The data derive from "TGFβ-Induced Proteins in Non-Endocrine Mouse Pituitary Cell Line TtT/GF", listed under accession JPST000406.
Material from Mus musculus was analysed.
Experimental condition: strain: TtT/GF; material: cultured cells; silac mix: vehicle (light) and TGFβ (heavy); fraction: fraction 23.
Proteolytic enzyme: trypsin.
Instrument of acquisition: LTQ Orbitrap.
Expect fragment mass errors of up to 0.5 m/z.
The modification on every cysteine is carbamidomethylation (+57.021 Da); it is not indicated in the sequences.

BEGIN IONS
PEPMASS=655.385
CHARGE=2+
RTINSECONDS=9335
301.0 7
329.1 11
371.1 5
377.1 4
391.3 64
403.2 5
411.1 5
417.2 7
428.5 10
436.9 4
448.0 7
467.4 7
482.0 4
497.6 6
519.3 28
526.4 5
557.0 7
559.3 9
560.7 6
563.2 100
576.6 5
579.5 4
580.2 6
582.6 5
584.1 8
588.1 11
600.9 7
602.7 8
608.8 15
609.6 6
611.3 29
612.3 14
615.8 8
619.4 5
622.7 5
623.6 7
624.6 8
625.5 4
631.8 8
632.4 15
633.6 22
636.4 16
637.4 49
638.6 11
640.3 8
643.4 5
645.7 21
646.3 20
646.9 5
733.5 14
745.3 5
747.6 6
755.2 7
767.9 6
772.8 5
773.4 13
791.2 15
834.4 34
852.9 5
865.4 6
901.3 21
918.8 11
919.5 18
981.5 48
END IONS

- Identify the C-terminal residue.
  Arginine (R).

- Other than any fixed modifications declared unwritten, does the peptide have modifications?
  Yes; a heavy SILAC label on R12.

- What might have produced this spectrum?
  ATGVFTTLQPLR[Label:13C(6)] 99%

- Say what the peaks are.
  b4: 329.1
y3: 391.3
y4: 519.3
b6-H2O: 559.3
y5: 632.4
precursor-H2O^2+: 646.3
y6: 733.5
b8-H2O: 773.4
y7: 834.4
b9: 919.5
y8: 981.5